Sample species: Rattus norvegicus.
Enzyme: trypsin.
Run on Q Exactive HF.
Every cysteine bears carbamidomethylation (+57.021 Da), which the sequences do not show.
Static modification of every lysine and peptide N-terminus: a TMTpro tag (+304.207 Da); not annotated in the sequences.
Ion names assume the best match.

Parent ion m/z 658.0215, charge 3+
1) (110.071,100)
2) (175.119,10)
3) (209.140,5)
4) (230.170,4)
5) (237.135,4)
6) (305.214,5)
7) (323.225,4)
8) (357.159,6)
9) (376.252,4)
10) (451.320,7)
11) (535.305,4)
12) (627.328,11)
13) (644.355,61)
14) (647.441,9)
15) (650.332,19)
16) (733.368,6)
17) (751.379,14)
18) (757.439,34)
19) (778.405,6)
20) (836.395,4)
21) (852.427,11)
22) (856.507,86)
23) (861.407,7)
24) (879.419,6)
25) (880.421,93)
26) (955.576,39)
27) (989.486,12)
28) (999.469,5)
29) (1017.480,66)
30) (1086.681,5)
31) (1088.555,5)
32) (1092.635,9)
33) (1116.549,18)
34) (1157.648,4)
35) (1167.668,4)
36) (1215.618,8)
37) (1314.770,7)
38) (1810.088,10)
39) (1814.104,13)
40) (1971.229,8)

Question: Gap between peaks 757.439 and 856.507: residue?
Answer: Gap of 99.068 observed, consistent with residue mass 99.068 for valine (V).

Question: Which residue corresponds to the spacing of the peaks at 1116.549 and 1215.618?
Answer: The residue matching the gap of 99.069 is valine (V), residue mass 99.068.

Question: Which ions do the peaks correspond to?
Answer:
| m/z | ion |
|---|---|
| 175.119 | y1+ +R |
| 644.355 | y5+ |
| 757.439 | y6+ +I |
| 856.507 | y7+ +V |
| 955.576 | y8+ +V |
| 1092.635 | y9+ +H |
| 535.305 | b2+ +TE |
| 650.332 | b3+ +D |
| 751.379 | b4+ +T |
| 880.421 | b5+ +E |
| 1017.480 | b6+ +H |
| 1116.549 | b7+ +V |
| 1215.618 | b8+ +V |
| 627.328 | y5-NH3+ |
| 733.368 | b4-H2O+ |
| 999.469 | b6-H2O+ |
| 852.427 | a5+ |
| 989.486 | a6+ |
| 1088.555 | a7+ |
| 209.140 | int HV-CO |
| 237.135 | int HV |
| 357.159 | int PVC |
| 110.071 | immonium H |
| 305.214 | cleaved tag |

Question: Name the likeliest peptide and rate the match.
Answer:
1) TEDTEHVVIPVCLR (prob. 0.99)

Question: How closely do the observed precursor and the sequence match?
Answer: With a calculated m/z of 658.0213, the error comes to +0.3 ppm.

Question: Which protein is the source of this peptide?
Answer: Ubiquitin carboxyl-terminal hydrolase 15 (Usp15, Q9R085), residues 530 to 543.

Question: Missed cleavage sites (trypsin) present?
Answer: Zero missed sites.